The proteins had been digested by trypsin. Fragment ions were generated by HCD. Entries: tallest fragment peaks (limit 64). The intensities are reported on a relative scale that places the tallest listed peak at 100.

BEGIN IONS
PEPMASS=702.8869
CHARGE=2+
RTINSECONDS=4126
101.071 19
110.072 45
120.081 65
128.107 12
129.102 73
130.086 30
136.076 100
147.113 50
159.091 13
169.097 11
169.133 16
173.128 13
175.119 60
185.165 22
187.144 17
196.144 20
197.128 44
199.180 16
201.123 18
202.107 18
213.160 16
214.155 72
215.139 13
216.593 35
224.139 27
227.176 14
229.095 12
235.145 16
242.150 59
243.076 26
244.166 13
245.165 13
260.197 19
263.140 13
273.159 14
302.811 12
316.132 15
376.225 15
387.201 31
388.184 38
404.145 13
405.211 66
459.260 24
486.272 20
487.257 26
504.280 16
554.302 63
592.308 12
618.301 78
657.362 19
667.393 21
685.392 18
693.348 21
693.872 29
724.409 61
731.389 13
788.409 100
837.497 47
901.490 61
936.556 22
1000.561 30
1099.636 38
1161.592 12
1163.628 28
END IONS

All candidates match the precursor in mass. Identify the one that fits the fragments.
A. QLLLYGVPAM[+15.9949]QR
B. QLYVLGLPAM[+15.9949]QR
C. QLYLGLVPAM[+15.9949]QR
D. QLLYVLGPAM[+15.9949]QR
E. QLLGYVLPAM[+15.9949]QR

B, peptide QLYVLGLPAM[+15.9949]QR.

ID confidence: 99%
Fragment assignments: y1 +R at 175.119, y5 at 618.301, y6 +L at 731.389, y7 +G at 788.409, y8 +L at 901.490, y9 +V at 1000.561, y10 +Y at 1163.628, b2 +QL at 242.150, b3 +Y at 405.211, b4 +V at 504.280, y5-CH4SO at 554.302, y7-CH4SO at 724.409, y8-CH4SO at 837.497, y9-CH4SO at 936.556, b2-H2O at 224.139, b3-H2O at 387.201, b3-NH3 at 388.184, b4-H2O at 486.272, b4-NH3 at 487.257, b6-NH3 at 657.362, a1 at 101.071, a2 at 214.155, int(PA) at 169.097, int(VL-CO) at 185.165, int(VL) at 213.160, int(YV-CO) at 235.145, int(YV) at 263.140, int(PAM[+15.9949]) at 316.132, int(LYV) at 376.225, imm Y at 136.076